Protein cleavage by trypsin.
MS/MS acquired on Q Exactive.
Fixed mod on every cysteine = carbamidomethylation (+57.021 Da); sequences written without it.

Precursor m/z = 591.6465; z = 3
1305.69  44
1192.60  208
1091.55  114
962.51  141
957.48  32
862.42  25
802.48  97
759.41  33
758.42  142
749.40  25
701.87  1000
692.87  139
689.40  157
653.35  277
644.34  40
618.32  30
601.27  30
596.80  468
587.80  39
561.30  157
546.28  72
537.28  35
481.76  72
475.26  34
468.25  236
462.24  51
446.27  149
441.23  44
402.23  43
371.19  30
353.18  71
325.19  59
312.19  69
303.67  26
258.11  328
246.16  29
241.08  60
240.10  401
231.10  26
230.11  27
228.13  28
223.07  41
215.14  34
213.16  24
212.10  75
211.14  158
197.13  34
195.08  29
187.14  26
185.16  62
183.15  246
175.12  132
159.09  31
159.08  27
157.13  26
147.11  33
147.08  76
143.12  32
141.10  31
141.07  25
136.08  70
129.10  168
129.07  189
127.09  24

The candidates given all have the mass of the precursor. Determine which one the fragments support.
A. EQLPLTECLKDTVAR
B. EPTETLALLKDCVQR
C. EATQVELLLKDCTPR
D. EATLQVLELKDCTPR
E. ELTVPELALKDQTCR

Option: A; peptide: EQLPLTECLKDTVAR. How many b and y ions match? 19 for A, 1 for B, 1 for C, 1 for D and 1 for E.

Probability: 0.99
Identified fragments: 175.12 y1; 183.15 internal LP-CO; 187.14 internal LT-CO; 197.13 internal LT-H2O; 211.14 internal LP; 215.14 internal LT; 230.11 a2; 231.10 internal TE; 240.10 b2-H2O; 241.08 b2-NH3; 246.16 y2; 258.11 b2; 312.19 internal PLT; 353.18 b3-H2O; 371.19 b3; 441.23 internal PLTE; 446.27 y4; 468.25 b4; 481.76 y8 2+; 537.28 y9-H2O 2+; 546.28 y9 2+; 561.30 y5; 587.80 y10-H2O 2+; 596.80 y10 2+; 644.34 y11-H2O 2+; 653.35 y11 2+; 689.40 y6; 692.87 y12-H2O 2+; 701.87 y12 2+; 749.40 y13-H2O 2+; 758.42 y13 2+; 802.48 y7; 962.51 y8; 1091.55 y9; 1192.60 y10; 1305.69 y11